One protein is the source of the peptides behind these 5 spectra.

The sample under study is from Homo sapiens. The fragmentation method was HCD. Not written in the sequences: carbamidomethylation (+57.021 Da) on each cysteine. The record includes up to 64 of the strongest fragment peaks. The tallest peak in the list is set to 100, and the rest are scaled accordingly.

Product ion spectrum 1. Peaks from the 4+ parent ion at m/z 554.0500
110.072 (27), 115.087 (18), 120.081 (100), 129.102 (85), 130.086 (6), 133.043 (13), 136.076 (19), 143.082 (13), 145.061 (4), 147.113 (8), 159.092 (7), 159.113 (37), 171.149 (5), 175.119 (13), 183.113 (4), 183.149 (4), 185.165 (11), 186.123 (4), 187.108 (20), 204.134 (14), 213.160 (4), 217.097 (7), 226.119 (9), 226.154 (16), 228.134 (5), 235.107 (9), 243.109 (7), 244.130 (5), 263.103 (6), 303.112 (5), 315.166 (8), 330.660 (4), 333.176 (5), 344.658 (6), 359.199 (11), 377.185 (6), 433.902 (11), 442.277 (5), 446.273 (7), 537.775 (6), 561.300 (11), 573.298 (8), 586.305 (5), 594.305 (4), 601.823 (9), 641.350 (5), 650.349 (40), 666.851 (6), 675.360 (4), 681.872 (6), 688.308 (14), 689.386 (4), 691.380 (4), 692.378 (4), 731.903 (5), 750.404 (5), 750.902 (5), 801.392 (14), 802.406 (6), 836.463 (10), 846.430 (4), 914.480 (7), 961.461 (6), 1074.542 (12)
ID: AADKAACLLPKLDELRDEGK, 0.90
Peak annotations: 115.09 (a2), 129.10 (y1-H2O), 130.09 (y1-NH3), 133.04 (immonium C(cam)), 143.08 (b2), 147.11 (y1), 186.12 (y2-H2O), 187.11 (y2-NH3), 204.13 (y2), 303.11 (internal AAC), 315.17 (y3-H2O), 333.18 (y3), 344.66 (b7++), 359.20 (y6++), 433.90 (y11+++), 537.78 (y9++), 601.82 (y10++), 641.35 (y11-H2O++), 650.35 (y11++), 675.36 (b13-H2O++), 688.31 (b7), 801.39 (b8), 846.43 (y7), 914.48 (b9), 961.46 (y8), 1074.54 (y9)

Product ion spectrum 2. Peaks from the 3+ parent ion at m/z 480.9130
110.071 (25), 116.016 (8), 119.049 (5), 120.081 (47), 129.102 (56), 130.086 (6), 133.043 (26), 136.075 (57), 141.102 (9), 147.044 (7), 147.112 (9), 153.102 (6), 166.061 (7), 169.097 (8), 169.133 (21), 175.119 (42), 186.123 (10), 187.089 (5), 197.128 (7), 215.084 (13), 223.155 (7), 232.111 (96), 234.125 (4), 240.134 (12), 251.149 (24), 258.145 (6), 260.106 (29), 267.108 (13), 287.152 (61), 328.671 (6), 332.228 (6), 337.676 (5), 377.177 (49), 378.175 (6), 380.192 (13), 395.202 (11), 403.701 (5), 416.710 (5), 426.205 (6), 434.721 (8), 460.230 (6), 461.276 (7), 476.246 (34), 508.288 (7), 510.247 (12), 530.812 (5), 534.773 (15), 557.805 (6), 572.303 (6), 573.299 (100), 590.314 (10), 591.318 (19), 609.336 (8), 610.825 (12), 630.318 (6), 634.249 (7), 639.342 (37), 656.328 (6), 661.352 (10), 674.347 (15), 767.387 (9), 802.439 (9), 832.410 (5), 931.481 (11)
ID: CVLHEKTPVSDR, 0.99
Peak annotations: 110.07 (immonium H), 133.04 (a1), 169.13 (internal PV-CO), 175.12 (y1), 197.13 (internal PV), 223.16 (internal LH-CO), 232.11 (a2), 240.13 (internal EK-H2O), 251.15 (internal LH), 258.15 (internal EK), 260.11 (b2), 267.11 (internal HE), 287.15 (y5++), 328.67 (y6-H2O++), 337.68 (y6++), 377.18 (y3), 380.19 (internal LHE), 395.20 (internal HEK), 426.21 (b7-NH3++), 434.72 (b7++), 476.25 (y4), 508.29 (internal LHEK), 510.25 (b4), 534.77 (y9++), 573.30 (y5), 591.32 (y10++), 656.33 (y6-H2O), 674.35 (y6), 767.39 (b6), 802.44 (y7), 931.48 (y8)

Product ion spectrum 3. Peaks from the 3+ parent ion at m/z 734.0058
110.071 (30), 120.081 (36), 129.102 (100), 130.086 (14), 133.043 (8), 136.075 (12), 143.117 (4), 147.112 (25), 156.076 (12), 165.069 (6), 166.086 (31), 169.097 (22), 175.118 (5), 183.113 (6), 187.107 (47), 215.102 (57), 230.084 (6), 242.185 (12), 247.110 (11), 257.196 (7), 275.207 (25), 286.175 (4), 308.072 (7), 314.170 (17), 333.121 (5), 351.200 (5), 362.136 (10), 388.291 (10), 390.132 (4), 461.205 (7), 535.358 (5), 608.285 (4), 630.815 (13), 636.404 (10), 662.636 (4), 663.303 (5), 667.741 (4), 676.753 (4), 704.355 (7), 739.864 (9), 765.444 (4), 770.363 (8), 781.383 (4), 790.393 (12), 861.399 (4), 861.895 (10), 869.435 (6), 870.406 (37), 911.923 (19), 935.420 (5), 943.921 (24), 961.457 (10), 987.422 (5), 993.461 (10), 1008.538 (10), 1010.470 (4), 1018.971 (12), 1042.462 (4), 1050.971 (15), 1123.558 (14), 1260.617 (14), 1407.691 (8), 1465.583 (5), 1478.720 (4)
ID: VDVM[Oxidation]CTAFHDNEETFLKK, 0.99
Peak annotations: 110.07 (immonium H), 120.08 (immonium F), 129.10 (y1-H2O), 130.09 (y1-NH3), 133.04 (immonium C(cam)), 147.11 (y1), 187.11 (a2), 215.10 (b2), 242.19 (internal LK), 247.11 (internal VM[Oxidation]), 257.20 (y2-H2O), 275.21 (y2), 286.18 (a3), 308.07 (internal M[Oxidation]C), 314.17 (b3), 333.12 (internal CTA), 362.14 (internal DVM[Oxidation]), 388.29 (y3), 461.21 (b4), 535.36 (y4), 630.82 (y10++), 636.40 (y5), 662.64 (y16+++), 739.86 (y12++), 765.44 (y6), 781.38 (y13-H2O++), 790.39 (y13++), 861.40 (y14-H2O++), 861.90 (y14-NH3++), 870.41 (y14++), 911.92 (y15-CH4SO++), 943.92 (y15++), 961.46 (y16-CH4SO++), 993.46 (y16++), 1008.54 (y8), 1018.97 (y17-CH4SO++), 1042.46 (y17-NH3++), 1050.97 (y17++), 1123.56 (y9), 1260.62 (y10), 1407.69 (y11), 1478.72 (y12)

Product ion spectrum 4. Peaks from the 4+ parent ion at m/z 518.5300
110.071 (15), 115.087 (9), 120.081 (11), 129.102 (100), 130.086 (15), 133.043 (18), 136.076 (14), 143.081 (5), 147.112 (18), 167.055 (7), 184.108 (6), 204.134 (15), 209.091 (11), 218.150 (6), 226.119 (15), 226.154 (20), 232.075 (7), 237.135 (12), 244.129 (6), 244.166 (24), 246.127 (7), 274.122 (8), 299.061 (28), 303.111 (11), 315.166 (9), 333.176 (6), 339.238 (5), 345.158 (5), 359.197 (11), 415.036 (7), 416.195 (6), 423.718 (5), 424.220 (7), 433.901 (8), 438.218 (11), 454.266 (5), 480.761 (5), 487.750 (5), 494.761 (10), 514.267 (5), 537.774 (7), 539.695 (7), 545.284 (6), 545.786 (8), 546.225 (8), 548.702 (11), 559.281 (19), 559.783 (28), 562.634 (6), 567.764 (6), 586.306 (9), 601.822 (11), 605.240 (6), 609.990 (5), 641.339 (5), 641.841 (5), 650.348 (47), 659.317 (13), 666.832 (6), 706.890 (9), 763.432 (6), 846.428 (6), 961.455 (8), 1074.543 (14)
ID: DKAACLLPKLDELRDEGK, 0.90
Peak annotations: 129.10 (y1-H2O), 130.09 (y1-NH3), 133.04 (immonium C(cam)), 147.11 (y1), 204.13 (y2), 226.12 (b2-H2O), 244.13 (b2), 303.11 (internal AAC), 315.17 (b3), 333.18 (y3), 339.24 (internal LPK), 345.16 (internal ACL), 359.20 (y6++), 416.20 (internal AACL), 423.72 (y7++), 433.90 (y11+++), 454.27 (internal PKLD), 514.27 (prec-NH3++++), 537.77 (y9++), 562.63 (y14+++), 586.31 (y15+++), 601.82 (y10++), 609.99 (y16+++), 641.34 (y11-H2O++), 641.84 (y11-NH3++), 650.35 (y11++), 659.32 (b6), 706.89 (y12++), 763.43 (y13++), 846.43 (y7), 961.46 (y8), 1074.54 (y9)

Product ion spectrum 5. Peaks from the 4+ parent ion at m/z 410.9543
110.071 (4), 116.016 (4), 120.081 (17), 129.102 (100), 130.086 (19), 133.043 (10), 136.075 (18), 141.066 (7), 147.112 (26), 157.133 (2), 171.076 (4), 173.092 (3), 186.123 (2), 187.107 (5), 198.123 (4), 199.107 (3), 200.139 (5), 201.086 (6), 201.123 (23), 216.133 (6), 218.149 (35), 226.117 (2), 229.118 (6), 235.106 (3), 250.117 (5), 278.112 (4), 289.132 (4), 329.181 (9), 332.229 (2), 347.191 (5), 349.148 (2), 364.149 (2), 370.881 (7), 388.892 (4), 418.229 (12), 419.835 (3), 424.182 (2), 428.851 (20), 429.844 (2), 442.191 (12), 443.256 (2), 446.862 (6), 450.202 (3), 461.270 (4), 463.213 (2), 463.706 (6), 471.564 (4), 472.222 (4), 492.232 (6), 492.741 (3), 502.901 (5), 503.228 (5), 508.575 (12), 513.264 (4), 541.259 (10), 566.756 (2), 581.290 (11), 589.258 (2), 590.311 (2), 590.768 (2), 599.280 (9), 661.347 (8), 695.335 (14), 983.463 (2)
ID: VESKDVCKNYAEAK, 0.99
Peak annotations: 129.10 (y1-H2O), 130.09 (y1-NH3), 133.04 (immonium C(cam)), 136.08 (immonium Y), 147.11 (y1), 200.14 (y2-H2O), 201.12 (a2), 218.15 (y2), 229.12 (b2), 329.18 (y3-H2O), 347.19 (y3), 349.15 (internal NYA), 364.15 (internal YAE), 418.23 (y4), 471.56 (y12+++), 492.23 (y8++), 503.23 (internal KDVC), 541.26 (b5-H2O), 581.29 (y5), 590.77 (y10-NH3++), 599.28 (y10++), 695.34 (y6), 983.46 (y8)

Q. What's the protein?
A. Albumin (ALB, P02768).

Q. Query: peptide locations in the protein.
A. VDVMCTAFHDNEETFLKK (144-161), AADKAACLLPKLDELRDEGK (195-214), DKAACLLPKLDELRDEGK (197-214), VESKDVCKNYAEAK (334-347), CVLHEKTPVSDR (485-496).

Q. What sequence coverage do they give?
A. Coverage = 64/609 residues = 11%.